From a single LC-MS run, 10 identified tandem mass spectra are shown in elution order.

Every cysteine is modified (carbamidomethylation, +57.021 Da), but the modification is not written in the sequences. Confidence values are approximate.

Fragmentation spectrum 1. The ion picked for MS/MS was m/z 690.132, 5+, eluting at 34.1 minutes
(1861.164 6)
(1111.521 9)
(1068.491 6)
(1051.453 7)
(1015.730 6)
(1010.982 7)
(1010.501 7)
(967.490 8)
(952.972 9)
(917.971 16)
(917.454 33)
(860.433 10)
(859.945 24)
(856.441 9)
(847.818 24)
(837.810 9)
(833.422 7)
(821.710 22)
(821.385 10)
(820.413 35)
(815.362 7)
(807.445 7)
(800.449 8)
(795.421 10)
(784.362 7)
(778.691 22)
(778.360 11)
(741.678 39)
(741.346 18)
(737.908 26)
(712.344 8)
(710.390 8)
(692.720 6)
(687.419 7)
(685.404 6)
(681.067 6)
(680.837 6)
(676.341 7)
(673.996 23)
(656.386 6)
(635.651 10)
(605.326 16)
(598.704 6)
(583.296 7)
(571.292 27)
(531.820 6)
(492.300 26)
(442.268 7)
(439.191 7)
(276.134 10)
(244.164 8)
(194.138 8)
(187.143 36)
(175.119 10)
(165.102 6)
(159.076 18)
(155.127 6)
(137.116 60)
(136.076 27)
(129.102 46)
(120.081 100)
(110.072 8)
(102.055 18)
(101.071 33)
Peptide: KVVDYSQFQESDDADEDYGRDSGPPTKKIR selected as M+1 (prob. 90%)
Calculated monoisotopic mass: 3444.6070 Da; Cleavages seen: 16 of 29
Peaks accounted for:
175.12 y1
492.30 y9++
656.39 y12++
737.91 y13++
795.42 y14++
859.95 y15++
917.45 y16++
952.97 y17++
635.65 y17+++
1010.50 y18++
674.00 y18+++
712.34 y19+++
1111.52 y20++
741.35 y20+++
784.36 y21+++
442.27 b4
605.33 b5
820.41 b7
967.49 b8
276.13 int QF
101.07 immonium Q
102.06 immonium E
120.08 immonium F
136.08 immonium Y
741.68 y20+++ isotope

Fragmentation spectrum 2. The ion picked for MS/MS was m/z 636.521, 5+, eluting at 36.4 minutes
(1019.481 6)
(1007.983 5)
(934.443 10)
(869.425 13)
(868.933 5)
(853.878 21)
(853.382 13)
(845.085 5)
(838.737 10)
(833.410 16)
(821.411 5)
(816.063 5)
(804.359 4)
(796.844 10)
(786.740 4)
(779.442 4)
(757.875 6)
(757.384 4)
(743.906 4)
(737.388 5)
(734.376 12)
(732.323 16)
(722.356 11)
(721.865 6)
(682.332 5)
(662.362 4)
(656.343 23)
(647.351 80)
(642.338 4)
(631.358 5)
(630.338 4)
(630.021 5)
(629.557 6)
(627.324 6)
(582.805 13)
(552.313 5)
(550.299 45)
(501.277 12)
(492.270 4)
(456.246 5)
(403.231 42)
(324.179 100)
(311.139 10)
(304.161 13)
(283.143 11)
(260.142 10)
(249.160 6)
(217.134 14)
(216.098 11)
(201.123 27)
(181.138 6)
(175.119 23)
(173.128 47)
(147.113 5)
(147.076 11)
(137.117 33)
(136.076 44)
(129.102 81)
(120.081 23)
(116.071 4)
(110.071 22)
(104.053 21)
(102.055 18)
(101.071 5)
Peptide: MKEKQDKIYFMAGSSRKEAESSPFVER (prob. 98%)
Calculated monoisotopic mass: 3177.5587 Da; Cleavages seen: 13 of 26
Peaks accounted for:
175.12 y1
304.16 y2
403.23 y3
550.30 y4
647.35 y5
324.18 y5++
734.38 y6
821.41 y7
833.41 y15++
868.93 y16++
934.44 y17++
1007.98 y18++
260.14 b2
501.28 b8++
582.81 b9++
656.34 b10++
721.87 b11++
757.38 b12++
627.32 b5-H2O
492.27 b8-H2O++
216.10 int AGS
283.14 int YF-CO
311.14 int YF
101.07 immonium Q
102.06 immonium E
104.05 immonium M
120.08 immonium F
136.08 immonium Y

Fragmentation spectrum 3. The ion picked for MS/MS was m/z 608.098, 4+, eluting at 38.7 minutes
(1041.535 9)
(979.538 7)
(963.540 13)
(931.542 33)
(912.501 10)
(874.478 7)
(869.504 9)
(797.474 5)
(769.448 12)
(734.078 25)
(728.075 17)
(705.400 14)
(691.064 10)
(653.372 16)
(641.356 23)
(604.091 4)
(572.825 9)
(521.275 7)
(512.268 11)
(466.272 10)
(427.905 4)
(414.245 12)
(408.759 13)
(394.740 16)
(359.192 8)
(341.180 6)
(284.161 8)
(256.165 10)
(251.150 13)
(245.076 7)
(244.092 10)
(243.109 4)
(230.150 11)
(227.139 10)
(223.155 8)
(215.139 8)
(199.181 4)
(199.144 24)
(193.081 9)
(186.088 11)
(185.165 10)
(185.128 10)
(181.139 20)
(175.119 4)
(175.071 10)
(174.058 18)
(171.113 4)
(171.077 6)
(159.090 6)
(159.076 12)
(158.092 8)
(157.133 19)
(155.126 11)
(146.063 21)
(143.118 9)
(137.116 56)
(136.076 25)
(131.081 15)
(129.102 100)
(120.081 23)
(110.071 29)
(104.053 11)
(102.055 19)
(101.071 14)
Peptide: TKELGYTVKKHLQDLSGRISR (prob. 99%)
Calculated monoisotopic mass: 2428.3550 Da; Cleavages seen: 10 of 20
Peaks accounted for:
175.12 y1
394.74 y7++
572.83 y10++
641.36 y11++
427.91 y11+++
705.40 y12++
769.45 y13++
869.50 y15++
653.37 y17+++
691.06 y18+++
734.08 y19+++
230.15 b2
359.19 b3
158.09 y1-NH3
341.18 b3-H2O
512.27 b5-NH3
912.50 b16-H2O++
414.25 int LSGR
101.07 immonium Q
102.06 immonium E
110.07 immonium H
136.08 immonium Y

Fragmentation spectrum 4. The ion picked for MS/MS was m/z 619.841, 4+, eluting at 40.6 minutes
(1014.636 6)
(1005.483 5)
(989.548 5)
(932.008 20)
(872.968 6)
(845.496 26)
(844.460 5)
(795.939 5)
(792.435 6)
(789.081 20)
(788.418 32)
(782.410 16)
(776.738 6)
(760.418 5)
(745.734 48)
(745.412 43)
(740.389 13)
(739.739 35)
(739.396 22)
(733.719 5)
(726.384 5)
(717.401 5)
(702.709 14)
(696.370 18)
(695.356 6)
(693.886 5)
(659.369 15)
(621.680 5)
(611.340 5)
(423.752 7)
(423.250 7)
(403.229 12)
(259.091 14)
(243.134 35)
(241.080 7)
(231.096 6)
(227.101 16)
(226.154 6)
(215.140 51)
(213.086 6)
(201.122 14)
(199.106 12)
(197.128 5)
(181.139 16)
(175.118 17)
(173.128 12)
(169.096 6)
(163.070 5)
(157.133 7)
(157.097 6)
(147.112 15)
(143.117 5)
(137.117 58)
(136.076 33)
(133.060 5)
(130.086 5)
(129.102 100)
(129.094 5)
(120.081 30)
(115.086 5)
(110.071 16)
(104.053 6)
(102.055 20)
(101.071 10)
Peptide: IEEELGSKAKFAGRN[Deamidated]FRNPLAK (prob. 85%)
Calculated monoisotopic mass: 2475.3234 Da; Cleavages seen: 9 of 21
Peaks accounted for:
147.11 y1
845.50 y7
423.25 y7++
696.37 y12++
760.42 y13++
795.94 y14++
932.01 y17++
621.68 y17+++
659.37 y18+++
745.41 y20+++
788.42 y21+++
243.13 b2
129.10 y1-H2O
130.09 y1-NH3
201.12 y2-NH3
215.14 a2
102.06 immonium E
120.08 immonium F
423.75 y7++ isotope

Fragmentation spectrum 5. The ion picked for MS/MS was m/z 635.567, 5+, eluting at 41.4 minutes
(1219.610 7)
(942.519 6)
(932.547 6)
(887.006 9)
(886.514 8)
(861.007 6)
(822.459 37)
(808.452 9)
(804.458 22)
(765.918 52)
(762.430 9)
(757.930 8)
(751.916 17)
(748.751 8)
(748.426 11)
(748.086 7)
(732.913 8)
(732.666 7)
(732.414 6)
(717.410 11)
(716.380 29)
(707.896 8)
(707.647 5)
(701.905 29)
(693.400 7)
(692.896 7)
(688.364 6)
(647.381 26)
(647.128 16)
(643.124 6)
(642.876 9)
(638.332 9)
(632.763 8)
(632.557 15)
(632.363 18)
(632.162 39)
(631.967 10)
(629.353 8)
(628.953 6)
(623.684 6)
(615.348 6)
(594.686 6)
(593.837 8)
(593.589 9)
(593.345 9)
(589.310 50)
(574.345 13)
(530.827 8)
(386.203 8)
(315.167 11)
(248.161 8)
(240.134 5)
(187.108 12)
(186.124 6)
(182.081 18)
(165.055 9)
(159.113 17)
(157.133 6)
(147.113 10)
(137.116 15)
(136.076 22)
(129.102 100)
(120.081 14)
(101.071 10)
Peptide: FAVRDMRQTVAVGVIKNVEKKSGGAGKVTK (prob. 90%)
Calculated monoisotopic mass: 3172.7867 Da; Cleavages seen: 13 of 29
Peaks accounted for:
147.11 y1
248.16 y2
159.11 y4+++
804.46 y9
932.55 y10
530.83 y11++
701.91 y14++
589.31 b5
638.33 b11++
716.38 b13++
765.92 b14++
822.46 b15++
886.51 b16++
629.35 b17+++
748.09 b20+++
129.10 y1-H2O
692.90 y14-H2O++
631.97 precursor-H2O^5
632.16 precursor-NH3^5
186.12 int GK
101.07 immonium Q
120.08 immonium F
632.36 precursor-NH3^5 isotope
693.40 y14-H2O++ isotope
748.43 b20+++ isotope

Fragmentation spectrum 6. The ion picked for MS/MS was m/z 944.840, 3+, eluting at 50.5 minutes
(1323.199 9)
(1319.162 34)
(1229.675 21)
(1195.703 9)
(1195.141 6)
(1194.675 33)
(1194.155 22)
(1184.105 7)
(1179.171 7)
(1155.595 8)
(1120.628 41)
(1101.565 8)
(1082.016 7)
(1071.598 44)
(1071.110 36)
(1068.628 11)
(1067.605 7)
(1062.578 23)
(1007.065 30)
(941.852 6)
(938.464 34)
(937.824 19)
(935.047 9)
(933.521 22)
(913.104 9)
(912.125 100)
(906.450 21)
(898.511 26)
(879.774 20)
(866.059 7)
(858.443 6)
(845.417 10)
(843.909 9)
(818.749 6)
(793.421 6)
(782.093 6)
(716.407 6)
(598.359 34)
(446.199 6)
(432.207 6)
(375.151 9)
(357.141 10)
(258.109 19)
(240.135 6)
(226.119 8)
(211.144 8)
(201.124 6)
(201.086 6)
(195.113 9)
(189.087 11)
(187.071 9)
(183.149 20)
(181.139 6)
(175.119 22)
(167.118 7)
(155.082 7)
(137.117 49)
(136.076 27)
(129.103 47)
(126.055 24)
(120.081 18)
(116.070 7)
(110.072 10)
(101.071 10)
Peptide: STGEAFVQFASQEIAEKALKKHKER (prob. 90%)
Calculated monoisotopic mass: 2831.4930 Da; Cleavages seen: 6 of 24
Peaks accounted for:
175.12 y1
1007.07 y17++
1120.63 y19++
1194.16 y20++
1229.68 y21++
189.09 b2
375.15 b4
1062.58 y18-NH3++
357.14 b4-H2O
258.11 int GEA
101.07 immonium Q
110.07 immonium H
120.08 immonium F

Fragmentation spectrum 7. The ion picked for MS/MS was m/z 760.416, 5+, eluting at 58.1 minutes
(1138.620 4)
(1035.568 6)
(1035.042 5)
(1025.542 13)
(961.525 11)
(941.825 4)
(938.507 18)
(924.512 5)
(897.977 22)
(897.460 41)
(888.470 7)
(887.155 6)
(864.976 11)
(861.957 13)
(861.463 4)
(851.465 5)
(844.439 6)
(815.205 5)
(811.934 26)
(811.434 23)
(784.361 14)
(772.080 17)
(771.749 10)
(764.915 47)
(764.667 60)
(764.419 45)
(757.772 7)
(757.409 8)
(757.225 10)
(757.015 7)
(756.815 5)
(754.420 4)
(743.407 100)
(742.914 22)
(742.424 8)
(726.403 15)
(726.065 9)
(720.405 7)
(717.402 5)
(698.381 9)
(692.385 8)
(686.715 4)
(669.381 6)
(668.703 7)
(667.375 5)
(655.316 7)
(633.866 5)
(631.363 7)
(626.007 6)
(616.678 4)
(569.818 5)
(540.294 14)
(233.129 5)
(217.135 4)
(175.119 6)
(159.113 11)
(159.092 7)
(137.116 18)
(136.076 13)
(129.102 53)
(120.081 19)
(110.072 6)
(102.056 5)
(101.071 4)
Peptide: SRLTVADIRKQSEPFFKATPEEKLKLEDFFAR selected as M+1 (prob. 90%)
Calculated monoisotopic mass: 3796.0312 Da; Cleavages seen: 16 of 31
Peaks accounted for:
175.12 y1
540.29 y4
655.32 y5
784.36 y6
897.46 y7
1025.54 y8
1138.62 y9
569.82 y9++
633.87 y10++
698.38 y11++
811.43 y13++
861.96 y14++
961.53 y16++
1035.04 y17++
771.75 y19+++
743.41 b7
742.91 b13++
864.98 b15++
938.51 b16++
626.01 b16+++
668.70 b17+++
692.39 b18+++
726.07 b19+++
844.44 b22+++
887.16 b23+++
888.47 y15-H2O++
669.38 b12-H2O++
756.82 precursor-NH3^5
101.07 immonium Q
102.06 immonium E
120.08 immonium F
726.40 b19+++ isotope
757.02 precursor-NH3^5 isotope
772.08 y19+++ isotope
811.93 y13++ isotope

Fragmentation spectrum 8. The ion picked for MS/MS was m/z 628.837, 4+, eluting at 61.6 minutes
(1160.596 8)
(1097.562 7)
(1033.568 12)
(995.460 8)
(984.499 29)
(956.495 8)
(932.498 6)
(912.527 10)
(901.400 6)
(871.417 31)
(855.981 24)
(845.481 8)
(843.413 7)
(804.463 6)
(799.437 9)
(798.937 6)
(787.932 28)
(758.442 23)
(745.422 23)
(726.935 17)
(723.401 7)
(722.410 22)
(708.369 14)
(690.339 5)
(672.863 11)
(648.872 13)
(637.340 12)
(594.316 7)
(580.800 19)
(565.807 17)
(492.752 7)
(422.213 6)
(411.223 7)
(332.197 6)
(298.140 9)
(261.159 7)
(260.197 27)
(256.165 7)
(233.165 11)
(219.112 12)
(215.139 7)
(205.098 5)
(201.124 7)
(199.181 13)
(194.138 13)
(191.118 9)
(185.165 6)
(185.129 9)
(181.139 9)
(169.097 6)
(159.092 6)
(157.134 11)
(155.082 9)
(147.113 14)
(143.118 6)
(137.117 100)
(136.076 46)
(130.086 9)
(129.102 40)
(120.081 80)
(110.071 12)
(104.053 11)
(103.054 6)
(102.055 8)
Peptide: MRYVASYLLAALGGNSSPSAKDIK (prob. 90%)
Calculated monoisotopic mass: 2511.3155 Da; Cleavages seen: 11 of 23
Peaks accounted for:
147.11 y1
260.20 y2
758.44 y7
845.48 y8
932.50 y9
1160.60 y12
580.80 y12++
637.34 y13++
672.86 y14++
708.37 y15++
871.42 b7
984.50 b8
492.75 b8++
129.10 y1-H2O
130.09 y1-NH3
690.34 b6-H2O
256.17 int LAA
104.05 immonium M
136.08 immonium Y

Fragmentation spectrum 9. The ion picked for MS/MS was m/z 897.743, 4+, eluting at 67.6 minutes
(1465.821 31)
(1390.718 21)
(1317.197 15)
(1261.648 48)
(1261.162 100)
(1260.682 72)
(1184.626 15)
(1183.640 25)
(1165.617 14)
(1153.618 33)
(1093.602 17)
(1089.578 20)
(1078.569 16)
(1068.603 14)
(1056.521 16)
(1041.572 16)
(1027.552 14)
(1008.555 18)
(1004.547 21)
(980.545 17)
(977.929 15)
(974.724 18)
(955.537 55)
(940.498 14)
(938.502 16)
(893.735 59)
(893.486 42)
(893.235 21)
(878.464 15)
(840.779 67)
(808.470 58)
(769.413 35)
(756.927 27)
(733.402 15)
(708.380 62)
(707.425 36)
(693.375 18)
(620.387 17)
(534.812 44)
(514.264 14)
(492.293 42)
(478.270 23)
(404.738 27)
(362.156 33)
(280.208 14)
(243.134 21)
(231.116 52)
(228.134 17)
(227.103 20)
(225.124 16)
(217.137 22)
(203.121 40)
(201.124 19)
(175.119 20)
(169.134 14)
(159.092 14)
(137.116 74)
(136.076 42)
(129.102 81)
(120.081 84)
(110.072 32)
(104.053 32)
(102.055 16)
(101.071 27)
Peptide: [Acetyl]-SILKIHAREIFDSRGNPTVEVDLFTSKGLFR (prob. 90%)
Calculated monoisotopic mass: 3586.9260 Da; Cleavages seen: 14 of 30
Peaks accounted for:
175.12 y1
492.29 y4
620.39 y5
707.43 y6
808.47 y7
404.74 y7++
955.54 y8
478.27 y8++
1068.60 y9
534.81 y9++
1183.64 y10
708.38 y19+++
243.13 b2
1465.82 b12
733.40 b12++
940.50 b16++
693.38 b18+++
1153.62 b20++
769.41 b20+++
1260.68 b22++
840.78 b22+++
1317.20 b23++
878.46 b23+++
1390.72 b24++
1089.58 b29+++
938.50 y8-NH3
1165.62 y10-H2O
225.12 b2-H2O
102.06 a1
893.24 precursor-H2O++++
893.49 precursor-NH3++++
201.12 int TV
110.07 immonium H
120.08 immonium F
893.74 precursor-NH3++++ isotope

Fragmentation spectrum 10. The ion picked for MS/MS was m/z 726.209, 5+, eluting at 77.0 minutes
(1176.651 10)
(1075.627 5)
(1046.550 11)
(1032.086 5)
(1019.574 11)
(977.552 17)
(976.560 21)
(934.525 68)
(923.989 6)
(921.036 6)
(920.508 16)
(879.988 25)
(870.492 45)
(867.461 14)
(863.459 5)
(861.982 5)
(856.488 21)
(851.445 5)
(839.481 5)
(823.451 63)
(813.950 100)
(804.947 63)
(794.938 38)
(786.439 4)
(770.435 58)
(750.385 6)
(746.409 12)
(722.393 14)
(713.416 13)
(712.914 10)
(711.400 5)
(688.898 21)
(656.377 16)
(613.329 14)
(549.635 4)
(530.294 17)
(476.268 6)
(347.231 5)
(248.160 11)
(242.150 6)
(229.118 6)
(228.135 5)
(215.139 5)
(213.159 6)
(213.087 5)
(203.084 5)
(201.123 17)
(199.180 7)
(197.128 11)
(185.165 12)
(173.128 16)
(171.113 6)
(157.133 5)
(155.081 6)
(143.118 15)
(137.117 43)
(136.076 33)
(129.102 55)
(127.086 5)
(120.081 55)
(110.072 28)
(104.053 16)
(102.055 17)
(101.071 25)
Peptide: SIRPGLSPYRALLDSLQLGPDSLTVHLIHEVTK selected as M+1 (prob. 90%)
Calculated monoisotopic mass: 3624.9992 Da; Cleavages seen: 17 of 32
Peaks accounted for:
248.16 y2
347.23 y3
476.27 y4
613.33 y5
976.56 y8
1075.63 y9
688.90 y12++
746.41 y13++
794.94 y14++
530.29 y14+++
823.45 y15++
879.99 y16++
201.12 b2
656.38 b12++
712.91 b13++
770.44 b14++
813.95 b15++
870.49 b16++
934.53 b17++
1019.57 b19++
129.10 y1-H2O
804.95 b15-H2O++
861.98 b16-NH3++
173.13 a2
127.09 int PG-CO
143.12 int GL-CO
155.08 int PG
171.11 int GL
197.13 int LT-H2O
213.09 int PD
215.14 int LT
229.12 int LD
242.15 int LQ
101.07 immonium Q
102.06 immonium E
110.07 immonium H
136.08 immonium Y
713.42 b13++ isotope

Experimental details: Origin (species): Homo sapiens. The proteins had been digested by trypsin. The fragments were produced by HCD.